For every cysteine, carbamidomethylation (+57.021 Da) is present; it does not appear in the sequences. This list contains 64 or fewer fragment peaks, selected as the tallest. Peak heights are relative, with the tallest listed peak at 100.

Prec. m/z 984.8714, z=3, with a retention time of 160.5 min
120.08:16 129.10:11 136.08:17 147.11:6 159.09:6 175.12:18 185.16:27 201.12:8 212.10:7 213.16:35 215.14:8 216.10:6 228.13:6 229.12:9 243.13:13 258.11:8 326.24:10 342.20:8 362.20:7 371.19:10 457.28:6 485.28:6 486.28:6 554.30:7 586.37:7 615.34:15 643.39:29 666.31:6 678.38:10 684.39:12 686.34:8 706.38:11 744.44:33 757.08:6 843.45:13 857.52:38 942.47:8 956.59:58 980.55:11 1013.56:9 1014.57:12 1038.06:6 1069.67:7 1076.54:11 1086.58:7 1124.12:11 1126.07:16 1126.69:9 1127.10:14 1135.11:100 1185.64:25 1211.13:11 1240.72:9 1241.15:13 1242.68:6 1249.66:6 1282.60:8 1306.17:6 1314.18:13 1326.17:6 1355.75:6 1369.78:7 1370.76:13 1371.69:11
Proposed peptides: {"LVLEQTPPDLAGDIVENGIVLTGGGALIR with a sodium ion in place of a proton (+21.982 Da) (unlocalised)": 0.90}
Precursor neutral mass: 2951.592 Da
Peak identities:
mz,ion
175.12,y1
185.16,a2
201.12,int(DL-28)
213.16,b2
215.14,int(LT)
216.10,int(TGG)
229.12,int(DL)
243.13,int(LE)
258.11,int(EQ)
326.24,b3
342.20,int(VLE)
371.19,int(LEQ)
586.37,y6
643.39,y7
684.39,b6
744.44,y8
857.52,y9
956.59,y10
980.55,y20^2
1038.06,y21^2
1069.67,y11
1086.58,y22^2
1126.69,y12
1135.11,y23^2
1185.64,y24^2
1240.72,y13
1241.15,y25-17^2
1249.66,y25^2
1314.18,y26^2
1369.78,y14
1371.69,b13

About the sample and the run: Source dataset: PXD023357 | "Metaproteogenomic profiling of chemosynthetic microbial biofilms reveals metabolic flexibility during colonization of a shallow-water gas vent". Conditions of this sample: organism: microbial mat metagenome (Epsilon- and Gammaproteobacteria); material: filamentous microbial biofilm; setting: shallow-water marine gas vent, about 3 m depth; extract: total protein, Laemmli buffer and urea, in-gel trypsin digest; method: label-free nanoLC-MS/MS, C18, Q Exactive HF, data-dependent acquisition. Digestion enzyme: trypsin.